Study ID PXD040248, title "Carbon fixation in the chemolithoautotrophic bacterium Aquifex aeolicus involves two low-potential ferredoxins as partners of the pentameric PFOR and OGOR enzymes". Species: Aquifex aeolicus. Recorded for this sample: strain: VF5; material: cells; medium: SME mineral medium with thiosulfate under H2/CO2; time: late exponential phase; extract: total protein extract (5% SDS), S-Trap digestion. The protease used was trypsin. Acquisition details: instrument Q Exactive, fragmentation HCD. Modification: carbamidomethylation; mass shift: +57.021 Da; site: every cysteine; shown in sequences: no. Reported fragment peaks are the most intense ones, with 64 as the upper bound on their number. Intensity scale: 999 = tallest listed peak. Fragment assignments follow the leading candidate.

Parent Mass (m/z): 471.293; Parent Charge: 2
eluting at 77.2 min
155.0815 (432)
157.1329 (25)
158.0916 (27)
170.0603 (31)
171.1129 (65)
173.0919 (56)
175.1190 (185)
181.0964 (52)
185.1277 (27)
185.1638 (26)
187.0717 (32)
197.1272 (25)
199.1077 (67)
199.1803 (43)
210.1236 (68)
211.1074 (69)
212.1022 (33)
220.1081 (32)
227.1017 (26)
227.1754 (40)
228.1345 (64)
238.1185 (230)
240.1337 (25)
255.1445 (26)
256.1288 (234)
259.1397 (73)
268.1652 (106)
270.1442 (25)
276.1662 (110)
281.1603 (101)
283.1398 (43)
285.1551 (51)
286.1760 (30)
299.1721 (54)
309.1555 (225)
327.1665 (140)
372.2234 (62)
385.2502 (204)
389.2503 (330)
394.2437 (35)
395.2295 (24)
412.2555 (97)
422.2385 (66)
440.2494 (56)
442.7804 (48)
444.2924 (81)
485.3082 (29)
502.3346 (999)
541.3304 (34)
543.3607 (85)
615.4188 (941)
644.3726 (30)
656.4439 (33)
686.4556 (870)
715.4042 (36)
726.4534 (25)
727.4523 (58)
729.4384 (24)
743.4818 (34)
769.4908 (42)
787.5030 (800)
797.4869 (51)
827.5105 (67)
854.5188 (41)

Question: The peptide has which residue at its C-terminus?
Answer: R, that is, arginine.

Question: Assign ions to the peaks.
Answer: 175.1190 = y1 +R, 276.1662 = y2 +T, 389.2503 = y3 +L, 502.3346 = y4 +I, 615.4188 = y5 +I, 686.4556 = y6 +A, 787.5030 = y7 +T, 442.7804 = y8++ +P, 155.0815 = b2 +GP, 256.1288 = b3 +T, 327.1665 = b4 +A, 440.2494 = b5 +I, 158.0916 = y1-NH3, 259.1397 = y2-NH3, 372.2234 = y3-NH3, 485.3082 = y4-NH3, 769.4908 = y7-H2O, 385.2502 = y7-H2O++, 238.1185 = b3-H2O, 309.1555 = b4-H2O, 422.2385 = b5-H2O, 228.1345 = a3, 299.1721 = a4, 412.2555 = a5, 157.1329 = internal AI-CO, 171.1129 = internal PT-CO, 173.0919 = internal TA, 181.0964 = internal PT-H2O, 185.1277 = internal AI, 199.1077 = internal PT, 199.1803 = internal II-CO, 227.1754 = internal II, 268.1652 = internal TAI-H2O, 270.1442 = internal PTA, 286.1760 = internal TAI

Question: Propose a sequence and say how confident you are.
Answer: GPTAIILTR (0.99)